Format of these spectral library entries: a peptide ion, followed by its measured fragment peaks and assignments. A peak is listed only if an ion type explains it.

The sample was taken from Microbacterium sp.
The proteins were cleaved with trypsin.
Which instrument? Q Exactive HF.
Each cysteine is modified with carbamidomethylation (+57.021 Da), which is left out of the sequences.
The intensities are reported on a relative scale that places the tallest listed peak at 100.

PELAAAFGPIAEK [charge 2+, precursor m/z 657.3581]
102.055 = 4% <immonium E>
120.082 = 6% <immonium F>
129.102 = 9% <y1-H2O>
130.087 = 4% <y1-NH3>
147.113 = 5% <y1>
199.108 = 45% <a2>
227.103 = 100% <b2>
340.186 = 34% <b3>
347.192 = 8% <y3>
411.221 = 8% <b4>
557.329 = 8% <y5>
614.350 = 27% <y6>
761.415 = 23% <y7>
832.456 = 20% <y8>
903.489 = 30% <y9>
974.527 = 34% <y10>
1087.619 = 18% <y11>
1216.671 = 5% <y12>
Confidence in the match: high, 99%

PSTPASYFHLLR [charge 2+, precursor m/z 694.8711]
110.072 = 24% <immonium H>
136.076 = 10% <immonium Y>
141.102 = 8% <int(PA-CO)>
157.097 = 18% <a2>
167.082 = 44% <b2-H2O>
169.097 = 7% <int(PA)>
175.118 = 22% <y1>
185.092 = 19% <b2>
268.130 = 47% <b3-H2O>
286.139 = 5% <b3>
538.346 = 7% <y4>
685.422 = 16% <y5>
848.474 = 10% <y6>
935.503 = 27% <y7>
1006.539 = 19% <y8>
1103.598 = 100% <y9>
1204.633 = 8% <y10>
1291.697 = 7% <y11>
Confidence in the match: high, 99%